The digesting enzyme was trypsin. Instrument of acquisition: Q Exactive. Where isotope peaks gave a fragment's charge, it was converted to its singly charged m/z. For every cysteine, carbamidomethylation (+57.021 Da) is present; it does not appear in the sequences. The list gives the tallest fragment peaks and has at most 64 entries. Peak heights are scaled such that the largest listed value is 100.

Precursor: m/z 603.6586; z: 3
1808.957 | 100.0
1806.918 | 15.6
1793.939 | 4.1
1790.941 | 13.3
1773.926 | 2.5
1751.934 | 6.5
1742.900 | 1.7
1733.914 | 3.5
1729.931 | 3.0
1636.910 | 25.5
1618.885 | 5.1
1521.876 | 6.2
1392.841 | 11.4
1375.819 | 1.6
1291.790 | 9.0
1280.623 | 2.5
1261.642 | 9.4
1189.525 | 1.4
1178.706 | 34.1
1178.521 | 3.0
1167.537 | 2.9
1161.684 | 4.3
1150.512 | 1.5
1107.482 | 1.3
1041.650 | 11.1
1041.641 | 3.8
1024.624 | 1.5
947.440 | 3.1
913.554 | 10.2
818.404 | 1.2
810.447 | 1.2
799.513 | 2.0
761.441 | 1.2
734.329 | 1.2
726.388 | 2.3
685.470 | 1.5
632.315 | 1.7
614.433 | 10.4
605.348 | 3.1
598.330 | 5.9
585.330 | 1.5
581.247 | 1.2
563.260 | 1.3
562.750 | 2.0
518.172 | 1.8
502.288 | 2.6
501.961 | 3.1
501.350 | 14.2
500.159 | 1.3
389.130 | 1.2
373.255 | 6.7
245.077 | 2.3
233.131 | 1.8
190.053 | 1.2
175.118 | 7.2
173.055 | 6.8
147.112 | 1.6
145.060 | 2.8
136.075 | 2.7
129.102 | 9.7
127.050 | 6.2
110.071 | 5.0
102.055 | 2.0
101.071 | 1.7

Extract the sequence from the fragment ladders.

Precursor m/z = 603.6586, charge = 3+, neutral mass = 1807.954 Da.

y series, read from the C-terminus, starting from water plus a proton (19.018):
y1 175.118: +156.100 = R
y3 373.255: +198.137 = tentatively V + V
y4 501.350: +128.095 = K
y5 614.433: +113.083 = L/I
y6 685.470: +71.037 = A
y7 799.513: +114.043 = N
y8 913.554: +114.041 = N
y9 1041.650: +128.096 = K
y10 1178.706: +137.056 = H
y11 1291.790: +113.084 = L/I
y12 1392.841: +101.051 = T
y13 1521.876: +129.035 = E
y14 1636.910: +115.034 = D
y15 1751.934: +115.024 = D
What is left from the last y ion to MH+: 57.03 = G

With a proton (1.007) as the starting point, the b ladder from the N-terminus reads:
b2 173.055: +172.048 = a gap that may be D + G (this step gives no order)
b(n) 518.172: +345.117 = unidentified residues

Reading, N- to C-terminus: GDDETLHKNNALK(198.137 Da)R (unresolved stretches are given as masses). L = Leu or Ile.

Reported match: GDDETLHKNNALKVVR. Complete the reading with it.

VV weighs 198.137, for the gap of 198.137.
The peptide's calculated mass is 1807.954 Da.

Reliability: near certain
Interpreted peaks:
175.118,y1+ +R
373.255,y3+ +VV
501.350,y4+ +K
614.433,y5+ +L
685.470,y6+ +A
799.513,y7+ +N
913.554,y8+ +N
1041.650,y9+ +K
1178.706,y10+ +H
1291.790,y11+ +L
1392.841,y12+ +T
1521.876,y13+ +E
761.441,y13++
1636.910,y14+ +D
1751.934,y15+ +D
173.055,b2+ +GD
518.172,b5+ +DET
562.750,b10++
1024.624,y9-NH3+
1161.684,y10-NH3+
1375.819,y12-NH3+
1618.885,y14-H2O+
810.447,y14-NH3++
1733.914,y15-H2O+
500.159,b5-H2O+
145.060,a2+
1808.957,parent+
245.077,DE internal
102.055,E immonium
110.071,H immonium